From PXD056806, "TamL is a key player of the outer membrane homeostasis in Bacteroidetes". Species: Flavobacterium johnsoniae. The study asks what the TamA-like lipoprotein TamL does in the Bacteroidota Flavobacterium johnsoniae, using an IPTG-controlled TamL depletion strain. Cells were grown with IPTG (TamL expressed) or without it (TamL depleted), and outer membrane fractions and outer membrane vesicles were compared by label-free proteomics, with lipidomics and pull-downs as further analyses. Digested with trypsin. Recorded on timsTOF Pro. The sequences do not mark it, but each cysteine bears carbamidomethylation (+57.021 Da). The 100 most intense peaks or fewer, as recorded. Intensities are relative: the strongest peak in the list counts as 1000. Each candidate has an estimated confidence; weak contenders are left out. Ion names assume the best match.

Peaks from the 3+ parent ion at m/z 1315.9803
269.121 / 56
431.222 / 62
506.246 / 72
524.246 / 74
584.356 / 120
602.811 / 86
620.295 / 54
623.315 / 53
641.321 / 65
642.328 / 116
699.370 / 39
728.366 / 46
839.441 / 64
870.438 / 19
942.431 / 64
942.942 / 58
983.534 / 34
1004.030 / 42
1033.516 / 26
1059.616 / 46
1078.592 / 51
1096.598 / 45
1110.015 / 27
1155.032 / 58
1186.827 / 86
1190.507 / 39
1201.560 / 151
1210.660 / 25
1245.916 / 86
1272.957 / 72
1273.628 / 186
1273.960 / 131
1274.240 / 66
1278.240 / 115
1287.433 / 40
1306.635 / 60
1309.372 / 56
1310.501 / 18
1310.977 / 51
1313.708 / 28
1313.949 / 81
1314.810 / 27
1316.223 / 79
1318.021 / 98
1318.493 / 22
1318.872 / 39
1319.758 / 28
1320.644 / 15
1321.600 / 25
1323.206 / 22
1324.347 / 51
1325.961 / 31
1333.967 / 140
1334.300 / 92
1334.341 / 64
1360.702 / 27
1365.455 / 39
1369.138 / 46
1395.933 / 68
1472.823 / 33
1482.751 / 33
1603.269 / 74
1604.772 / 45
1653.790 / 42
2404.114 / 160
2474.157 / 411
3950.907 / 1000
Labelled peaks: y23++ (1201.560), y5 (584.356), b7 13C (642.328), y11-H2O++ (602.811), b6-H2O (524.246), y36+++ (1272.957), b7 (641.321), b7-H2O (623.315), b11-H2O (1078.592), b11 (1096.598), y6 (699.370), b10 (983.534), y9-NH3 (1033.516), b12 (1210.660), b9 (870.438), y12-NH3 (1320.644)
Ranking:
- GAPQTSVTQILNYVAPSFTSNATSTADATDHVDPAQLR picked at isotope +1 (50%)
Measured neutral mass: 3944.919 Da (M+1 peak)